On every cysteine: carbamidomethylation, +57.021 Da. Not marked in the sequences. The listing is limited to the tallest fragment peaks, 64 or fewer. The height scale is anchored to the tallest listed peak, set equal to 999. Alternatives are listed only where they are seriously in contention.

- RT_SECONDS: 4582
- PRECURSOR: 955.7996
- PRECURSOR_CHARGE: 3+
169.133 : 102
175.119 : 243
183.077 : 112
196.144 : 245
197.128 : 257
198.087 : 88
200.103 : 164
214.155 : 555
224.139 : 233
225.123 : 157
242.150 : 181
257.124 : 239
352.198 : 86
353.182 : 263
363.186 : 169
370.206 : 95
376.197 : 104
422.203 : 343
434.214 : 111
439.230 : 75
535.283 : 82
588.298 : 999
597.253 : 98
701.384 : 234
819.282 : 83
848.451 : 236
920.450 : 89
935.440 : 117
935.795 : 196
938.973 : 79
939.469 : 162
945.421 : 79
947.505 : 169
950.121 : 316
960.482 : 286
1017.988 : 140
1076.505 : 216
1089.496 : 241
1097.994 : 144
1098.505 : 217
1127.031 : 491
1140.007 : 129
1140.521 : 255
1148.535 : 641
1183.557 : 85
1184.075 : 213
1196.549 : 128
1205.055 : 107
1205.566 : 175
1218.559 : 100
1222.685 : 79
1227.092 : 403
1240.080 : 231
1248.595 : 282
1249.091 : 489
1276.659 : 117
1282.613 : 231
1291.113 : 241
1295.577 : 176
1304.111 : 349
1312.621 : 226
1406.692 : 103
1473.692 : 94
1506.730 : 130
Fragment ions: 175.119 y1, 434.214 y3, 960.482 y16++, 1017.988 y17++, 1097.994 y18++, 1148.535 y19++, 1205.055 y20++, 1248.595 y21++, 1312.621 y22++, 242.150 b2, 370.206 b3, 1089.496 y18-NH3++, 1140.007 y19-NH3++, 1196.549 y20-NH3++, 1240.080 y21-NH3++, 1304.111 y22-NH3++, 224.139 b2-H2O, 225.123 b2-NH3, 352.198 b3-H2O, 353.182 b3-NH3, 439.230 b4-H2O, 214.155 a2, 950.121 precursor-NH3+++, 1098.505 y18++ isotope, 1205.566 y20++ isotope, 1249.091 y21++ isotope
Peptide matches:
1. QLQSLTCDLESLRGTN[Deamidated]ESLERQMR [50%]
2. QLQSLTCDLESLRGTNESLERQ[Deamidated]MR [35%]
3. QLQSLTCDLESLR[Deamidated]GTNESLERQMR [5%]
These differ only in where the modification sits.
Measured neutral mass: 2864.377 Da

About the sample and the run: In terms of species, the sample is from Homo sapiens. Conditions of this sample: clinical group: histologically normal; time: adult; material: spinal cord; extract: basic reversed-phase peptide fractionation; method: basic reversed-phase fractionation, LTQ Orbitrap Elite; fraction: 12. For digestion, trypsin was used. Fragmentation | HCD.